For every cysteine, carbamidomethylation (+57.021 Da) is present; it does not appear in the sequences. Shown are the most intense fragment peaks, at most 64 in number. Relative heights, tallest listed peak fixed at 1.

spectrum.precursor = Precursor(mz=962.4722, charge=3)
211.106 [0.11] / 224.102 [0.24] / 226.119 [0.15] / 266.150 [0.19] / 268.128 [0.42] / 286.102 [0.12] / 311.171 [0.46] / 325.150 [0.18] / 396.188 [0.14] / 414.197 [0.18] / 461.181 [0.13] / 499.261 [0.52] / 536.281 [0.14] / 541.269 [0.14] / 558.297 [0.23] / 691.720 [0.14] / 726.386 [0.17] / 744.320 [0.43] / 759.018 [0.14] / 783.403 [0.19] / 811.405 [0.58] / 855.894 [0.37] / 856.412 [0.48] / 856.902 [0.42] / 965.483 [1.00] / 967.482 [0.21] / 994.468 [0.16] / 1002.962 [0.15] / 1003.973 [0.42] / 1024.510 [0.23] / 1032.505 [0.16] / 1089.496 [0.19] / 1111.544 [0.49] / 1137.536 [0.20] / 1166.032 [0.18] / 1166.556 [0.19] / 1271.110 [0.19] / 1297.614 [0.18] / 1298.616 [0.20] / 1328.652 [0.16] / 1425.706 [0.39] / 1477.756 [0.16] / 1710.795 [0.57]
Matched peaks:
558.30	y6
726.39	y8
783.40	y9
967.48	y11
1024.51	y12
1111.54	y13
1297.61	y15
1425.71	y16
1710.80	y19
855.89	y19 2+
1003.97	y23 2+
1137.54	y26 2+
1166.03	y27 2+
541.27	y6-NH3
1298.62	y30-H2O 2+
311.17	b4-H2O
211.11	internal-PP[Oxidation]
226.12	internal-GPA
268.13	internal-GPP[Oxidation]
286.10	internal-P[Oxidation]GD
325.15	internal-GPP[Oxidation]G
396.19	internal-P[Oxidation]GPAG
414.20	internal-P[Oxidation]GDK
Proposed peptides: {"GLTGP[Oxidation]IGPP[Oxidation]GPAGAP[Oxidation]GDKGESGPSGPAGPTGAR": "35%", "none of these": "65%"}

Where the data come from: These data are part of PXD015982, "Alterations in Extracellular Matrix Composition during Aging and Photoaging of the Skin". Sample organism: Homo sapiens. Cleavage enzyme: trypsin. For these measurements the instrument was LTQ Orbitrap Velos.